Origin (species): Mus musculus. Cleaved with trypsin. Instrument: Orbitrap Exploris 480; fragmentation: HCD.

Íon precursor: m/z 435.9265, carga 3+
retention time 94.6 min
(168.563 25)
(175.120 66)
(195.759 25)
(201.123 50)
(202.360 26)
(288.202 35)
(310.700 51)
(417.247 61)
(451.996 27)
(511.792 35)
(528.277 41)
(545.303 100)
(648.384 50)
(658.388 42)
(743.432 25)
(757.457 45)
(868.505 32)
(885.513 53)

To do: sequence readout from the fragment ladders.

Precursor (3+) at m/z 435.9265: neutral mass 1304.758 Da.

Here is the y series, read from the C-terminus and starting from water plus a proton (19.018):
y1 175.120: +156.102 = R
y2 288.202: +113.082 = L/I
y3 417.247: +129.045 = E
y4 545.303: +128.056 = Q
y5 658.388: +113.085 = L/I
y6 757.457: +99.069 = V
y7 885.513: +128.056 = Q
MH+ minus the last y ion: 420.25 = a stretch that the mass alone does not identify

That gives (420.25 Da)QVLQELR; these steps do not settle the rest. I and L are not distinguished.

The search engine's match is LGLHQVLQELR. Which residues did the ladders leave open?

Gap 420.25 -> LGLH (420.249)
Whole peptide: calculated 1304.756 Da, measured 1304.758.

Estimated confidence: secure
Peak annotations: 175.120 y1 | 288.202 y2 | 417.247 y3 | 511.792 y8²⁺ | 528.277 y4-NH3 | 545.303 y4 | 648.384 b6 | 658.388 y5 | 757.457 y6 | 885.513 y7